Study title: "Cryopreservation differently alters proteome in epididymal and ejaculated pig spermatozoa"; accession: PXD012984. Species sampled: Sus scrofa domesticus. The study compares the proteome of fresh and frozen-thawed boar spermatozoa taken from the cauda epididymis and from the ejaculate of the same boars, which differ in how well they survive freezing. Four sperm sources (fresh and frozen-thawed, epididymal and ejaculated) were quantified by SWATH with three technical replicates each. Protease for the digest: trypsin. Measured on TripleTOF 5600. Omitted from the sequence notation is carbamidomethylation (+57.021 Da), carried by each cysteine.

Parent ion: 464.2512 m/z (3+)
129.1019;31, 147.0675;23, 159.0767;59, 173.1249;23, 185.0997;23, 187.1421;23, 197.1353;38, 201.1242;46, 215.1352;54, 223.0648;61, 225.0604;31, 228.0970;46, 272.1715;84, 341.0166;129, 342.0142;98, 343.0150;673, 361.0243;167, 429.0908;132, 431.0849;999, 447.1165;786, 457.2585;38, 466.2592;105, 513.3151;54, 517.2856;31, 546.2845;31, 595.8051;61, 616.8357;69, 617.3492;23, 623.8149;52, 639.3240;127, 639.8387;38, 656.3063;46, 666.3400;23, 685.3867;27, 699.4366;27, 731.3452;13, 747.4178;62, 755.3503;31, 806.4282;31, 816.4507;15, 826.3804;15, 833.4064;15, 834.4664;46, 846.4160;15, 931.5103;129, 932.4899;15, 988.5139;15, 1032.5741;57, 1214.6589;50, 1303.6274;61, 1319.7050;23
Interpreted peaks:
y2 +PR: 272.1715
y4 +IQ: 513.3151
y6 +PH: 747.4178
y7 +S: 834.4664
y8 +P: 931.5103
y8++: 466.2592
y11++ +SLT: 616.8357
y12 +S: 1319.7050
b2 +AS: 159.0767
y7-H2O: 816.4507
y8-H2O++: 457.2585
y11-H2O: 1214.6589
b3-H2O: 228.0970
Best match: ASSLTPSPHIQPR
Confidence: 99%
Modified residues: none; Chemical formula: C60H99N19O19; Calculated mass: 1389.7365 Da; Precursor mass error: -3.4 ppm; Backbone bonds with an ion: 7 of 12; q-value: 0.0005; Protein match: Uncharacterized protein (A0A8D1L8S2); Position in protein: 65-77; Taxon: Sus scrofa; Precursor neutral mass: 1389.732 Da